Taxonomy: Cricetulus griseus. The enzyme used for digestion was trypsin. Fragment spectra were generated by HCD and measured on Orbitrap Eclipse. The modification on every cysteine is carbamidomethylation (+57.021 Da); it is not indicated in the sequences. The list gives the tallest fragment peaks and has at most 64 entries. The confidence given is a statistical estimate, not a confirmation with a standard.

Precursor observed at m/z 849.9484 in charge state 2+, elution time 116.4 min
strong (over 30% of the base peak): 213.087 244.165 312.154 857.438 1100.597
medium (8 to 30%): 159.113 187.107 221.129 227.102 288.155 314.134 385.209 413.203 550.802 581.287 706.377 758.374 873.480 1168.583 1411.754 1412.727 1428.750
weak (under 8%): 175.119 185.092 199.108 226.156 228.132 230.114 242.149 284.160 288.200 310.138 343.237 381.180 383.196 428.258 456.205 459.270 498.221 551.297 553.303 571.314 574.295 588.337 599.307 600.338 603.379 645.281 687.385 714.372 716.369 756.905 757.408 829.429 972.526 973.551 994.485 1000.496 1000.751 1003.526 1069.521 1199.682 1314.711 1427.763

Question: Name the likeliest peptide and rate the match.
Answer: SVTPDVPGDLDFLVPK
Confidence: very strong

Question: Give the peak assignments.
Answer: 244.165 [y2+]; 343.237 [y3+]; 603.379 [y5+]; 1100.597 [y10+]; 550.802 [y10++]; 1199.682 [y11+]; 600.338 [y11++]; 1314.711 [y12+]; 1411.754 [y13+]; 706.377 [y13++]; 756.905 [y14++]; 187.107 [b2+]; 288.155 [b3+]; 385.209 [b4+]; 599.307 [b6+]; 226.156 [y2-H2O+]; 581.287 [b6-H2O+]; 159.113 [a2+]; 185.092 [int PD-CO]; 199.108 [int TP]; 213.087 [int PD]; 312.154 [int PDV]; 314.134 [int TPD]; 383.196 [int PGDL]; 413.203 [int VTPD]; 498.221 [int PGDLD]; 757.408 [y14++ iso1]

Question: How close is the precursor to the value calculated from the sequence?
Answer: From the calculated m/z, 849.9511, an error of -3.2 ppm follows.

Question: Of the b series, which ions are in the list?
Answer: b2, b3, b4 and b6.